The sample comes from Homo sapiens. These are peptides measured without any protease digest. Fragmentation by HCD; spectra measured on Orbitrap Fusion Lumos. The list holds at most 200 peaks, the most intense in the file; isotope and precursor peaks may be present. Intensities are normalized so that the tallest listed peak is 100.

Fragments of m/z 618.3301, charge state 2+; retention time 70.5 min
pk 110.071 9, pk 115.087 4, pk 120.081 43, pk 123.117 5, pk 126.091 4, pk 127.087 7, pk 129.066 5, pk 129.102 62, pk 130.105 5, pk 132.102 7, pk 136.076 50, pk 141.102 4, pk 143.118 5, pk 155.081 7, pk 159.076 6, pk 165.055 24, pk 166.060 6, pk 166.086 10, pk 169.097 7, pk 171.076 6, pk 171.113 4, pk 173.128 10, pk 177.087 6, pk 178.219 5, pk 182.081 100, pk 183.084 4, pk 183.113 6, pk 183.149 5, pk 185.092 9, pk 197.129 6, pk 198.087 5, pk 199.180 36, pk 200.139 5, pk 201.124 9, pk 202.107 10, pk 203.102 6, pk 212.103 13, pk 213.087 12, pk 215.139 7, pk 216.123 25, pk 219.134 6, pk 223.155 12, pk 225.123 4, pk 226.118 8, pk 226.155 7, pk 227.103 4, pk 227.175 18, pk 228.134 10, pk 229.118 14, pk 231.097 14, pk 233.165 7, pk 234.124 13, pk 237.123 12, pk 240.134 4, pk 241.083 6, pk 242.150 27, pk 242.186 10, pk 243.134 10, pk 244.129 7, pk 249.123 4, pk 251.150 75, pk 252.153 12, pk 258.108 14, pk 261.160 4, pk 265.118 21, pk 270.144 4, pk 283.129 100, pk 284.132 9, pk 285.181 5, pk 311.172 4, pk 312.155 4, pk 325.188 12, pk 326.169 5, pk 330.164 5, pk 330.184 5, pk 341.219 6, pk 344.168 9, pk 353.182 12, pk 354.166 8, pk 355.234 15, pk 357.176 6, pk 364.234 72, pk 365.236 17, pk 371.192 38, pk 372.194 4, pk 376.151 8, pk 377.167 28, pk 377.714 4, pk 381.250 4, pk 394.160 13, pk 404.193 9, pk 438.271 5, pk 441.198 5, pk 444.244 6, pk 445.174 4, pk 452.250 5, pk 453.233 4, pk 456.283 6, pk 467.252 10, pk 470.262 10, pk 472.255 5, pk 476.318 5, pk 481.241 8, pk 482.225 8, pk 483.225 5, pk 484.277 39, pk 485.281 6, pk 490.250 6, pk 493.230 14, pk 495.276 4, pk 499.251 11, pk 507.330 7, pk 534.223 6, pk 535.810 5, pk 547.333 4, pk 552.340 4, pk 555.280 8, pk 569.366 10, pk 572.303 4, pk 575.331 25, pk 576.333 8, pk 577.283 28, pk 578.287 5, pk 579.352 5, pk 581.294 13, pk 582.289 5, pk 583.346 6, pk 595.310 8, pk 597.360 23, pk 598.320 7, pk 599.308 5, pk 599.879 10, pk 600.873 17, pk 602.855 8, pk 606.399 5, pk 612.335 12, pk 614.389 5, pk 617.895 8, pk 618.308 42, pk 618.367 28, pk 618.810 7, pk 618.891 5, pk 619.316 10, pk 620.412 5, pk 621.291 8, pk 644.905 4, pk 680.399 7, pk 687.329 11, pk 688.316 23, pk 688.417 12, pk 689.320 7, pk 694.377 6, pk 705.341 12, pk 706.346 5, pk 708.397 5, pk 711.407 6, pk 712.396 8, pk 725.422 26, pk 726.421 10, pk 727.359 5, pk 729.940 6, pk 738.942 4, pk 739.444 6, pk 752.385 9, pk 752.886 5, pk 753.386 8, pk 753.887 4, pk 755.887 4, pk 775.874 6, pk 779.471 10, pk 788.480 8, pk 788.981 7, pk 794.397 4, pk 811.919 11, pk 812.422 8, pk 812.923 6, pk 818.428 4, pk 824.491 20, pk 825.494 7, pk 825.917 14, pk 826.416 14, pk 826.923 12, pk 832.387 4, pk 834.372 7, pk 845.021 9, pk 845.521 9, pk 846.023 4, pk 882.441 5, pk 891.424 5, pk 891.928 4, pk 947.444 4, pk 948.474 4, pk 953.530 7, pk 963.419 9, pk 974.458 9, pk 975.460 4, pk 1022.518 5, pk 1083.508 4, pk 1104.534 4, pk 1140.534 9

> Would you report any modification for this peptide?
No, nothing to report.

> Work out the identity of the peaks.
- y1, 182.081
- y2, 283.129
- y6, 752.385
- b2, 227.175
- b3, 355.234
- b4, 484.277
- b5, 597.360
- b6, 725.422
- b7, 824.491
- b8, 953.530
- y2-H2O, 265.118
- y3-H2O, 394.160
- y4-H2O, 493.230
- y5-H2O, 621.291
- b4-NH3, 467.252
- b5-H2O, 579.352
- b6-NH3, 708.397
- a2, 199.180
- a4, 456.283
- a5, 569.366
- int VET-H2O, 312.155
- int VET, 330.164
- int LQV, 341.219
- int LQE-H2O, 353.182
- int QVE, 357.176
- int LQE, 371.192
- int ELQV, 470.262
- int QELQ, 499.251
- immonium Y, 136.076
- y1 iso1, 183.084
- y2 iso1, 284.132
- int LQE iso1, 372.194
- b4 iso1, 485.281
- b6 iso1, 726.421
- y6 iso1, 753.386
- b7 iso1, 825.494

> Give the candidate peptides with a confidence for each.
ILQELQVETY (prob. 99%)

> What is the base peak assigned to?
The peak at m/z 283.129 is assigned to y2, which represents the last 2 residues (TY), charge 1+.